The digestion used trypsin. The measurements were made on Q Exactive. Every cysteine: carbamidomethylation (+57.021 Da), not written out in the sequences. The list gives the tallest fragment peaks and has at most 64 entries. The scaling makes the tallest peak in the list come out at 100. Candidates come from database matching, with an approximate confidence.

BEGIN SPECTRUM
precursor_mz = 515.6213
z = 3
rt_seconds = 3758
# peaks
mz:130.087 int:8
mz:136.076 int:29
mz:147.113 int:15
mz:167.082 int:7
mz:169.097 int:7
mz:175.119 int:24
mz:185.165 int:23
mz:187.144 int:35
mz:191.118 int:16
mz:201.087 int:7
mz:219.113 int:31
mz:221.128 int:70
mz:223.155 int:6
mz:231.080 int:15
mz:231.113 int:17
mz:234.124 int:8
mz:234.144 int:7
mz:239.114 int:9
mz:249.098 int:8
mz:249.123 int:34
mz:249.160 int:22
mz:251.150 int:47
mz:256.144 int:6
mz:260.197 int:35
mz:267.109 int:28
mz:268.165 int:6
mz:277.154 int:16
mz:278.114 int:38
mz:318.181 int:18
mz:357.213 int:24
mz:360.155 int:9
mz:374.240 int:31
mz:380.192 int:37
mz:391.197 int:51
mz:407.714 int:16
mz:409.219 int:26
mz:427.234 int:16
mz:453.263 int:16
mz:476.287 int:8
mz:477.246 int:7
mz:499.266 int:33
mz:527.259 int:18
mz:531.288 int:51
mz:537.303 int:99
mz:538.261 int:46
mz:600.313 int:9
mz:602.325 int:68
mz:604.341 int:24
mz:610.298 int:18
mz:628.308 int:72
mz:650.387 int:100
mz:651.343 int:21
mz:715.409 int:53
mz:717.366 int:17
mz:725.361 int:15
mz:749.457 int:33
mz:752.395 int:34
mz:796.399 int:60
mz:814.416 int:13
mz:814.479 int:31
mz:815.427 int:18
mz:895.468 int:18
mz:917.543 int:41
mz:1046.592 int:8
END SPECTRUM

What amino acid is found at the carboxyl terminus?
K (lysine).

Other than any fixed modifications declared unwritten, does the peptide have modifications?
None to report.

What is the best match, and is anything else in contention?
TFLHEPAVLYNLK (99%)

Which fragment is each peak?
mz,ion
130.087,y1-NH3
136.076,immonium Y
147.113,y1
169.097,int. PA
221.128,a2
223.155,int. LH-CO
231.113,b2-H2O
239.114,int. HE-CO
249.098,int. HE-H2O
249.123,b2
249.160,int. LY-CO
251.150,int. LH
260.197,y2
267.109,int. HE
268.165,int. PAV
277.154,int. LY
278.114,int. YN
357.213,y3-NH3
374.240,y3
380.192,int. LHE
391.197,int. LYN
477.246,int. LHEP
499.266,b4
527.259,int. FLHE
537.303,y4
600.313,a5
610.298,b5-H2O
628.308,b5
650.387,y5
725.361,b6
749.457,y6
796.399,b7
895.468,b8
917.543,y8
1046.592,y9

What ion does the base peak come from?
m/z 650.387: y5, the last 5 residues (LYNLK), charge 1+.